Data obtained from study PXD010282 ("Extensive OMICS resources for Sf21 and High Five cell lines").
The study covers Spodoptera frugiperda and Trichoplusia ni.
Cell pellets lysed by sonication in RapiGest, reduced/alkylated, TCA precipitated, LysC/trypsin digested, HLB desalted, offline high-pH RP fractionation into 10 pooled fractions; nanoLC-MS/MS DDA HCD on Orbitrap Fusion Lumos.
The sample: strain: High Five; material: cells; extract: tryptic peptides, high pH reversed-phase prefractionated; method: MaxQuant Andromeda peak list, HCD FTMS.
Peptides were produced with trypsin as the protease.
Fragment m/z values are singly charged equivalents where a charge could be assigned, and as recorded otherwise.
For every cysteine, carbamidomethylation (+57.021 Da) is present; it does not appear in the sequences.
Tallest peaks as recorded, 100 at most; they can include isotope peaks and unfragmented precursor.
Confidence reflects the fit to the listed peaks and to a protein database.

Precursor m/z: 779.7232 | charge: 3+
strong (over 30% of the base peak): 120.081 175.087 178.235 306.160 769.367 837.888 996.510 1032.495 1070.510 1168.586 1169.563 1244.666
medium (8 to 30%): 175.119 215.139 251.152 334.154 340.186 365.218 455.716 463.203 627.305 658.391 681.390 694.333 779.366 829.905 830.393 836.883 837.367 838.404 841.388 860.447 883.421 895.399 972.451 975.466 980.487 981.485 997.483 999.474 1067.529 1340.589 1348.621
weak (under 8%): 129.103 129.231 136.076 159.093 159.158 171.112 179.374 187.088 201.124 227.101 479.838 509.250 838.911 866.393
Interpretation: LHPMSQFSAAVTALNSESTFAK
ID confidence: 99%
Modifications: none; Formula: C103H161N27O33S; Bond coverage: 11 of 21; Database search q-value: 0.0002; Species: Trichoplusia ni
Fragment annotation: 120.081 imm. F, 129.103 y1-H2O, 171.112 internal-AV, 201.124 y2-NH3, 251.152 b2, 365.218 y3, 455.716 b8-H2O^2, 627.305 b12-NH3^2, 694.333 b6, 769.367 y7, 841.388 b7, 866.393 y8-NH3, 883.421 y8, 996.510 y9, 999.474 b9, 1067.529 y10, 1070.510 b10, 1168.586 y11, 1169.563 b11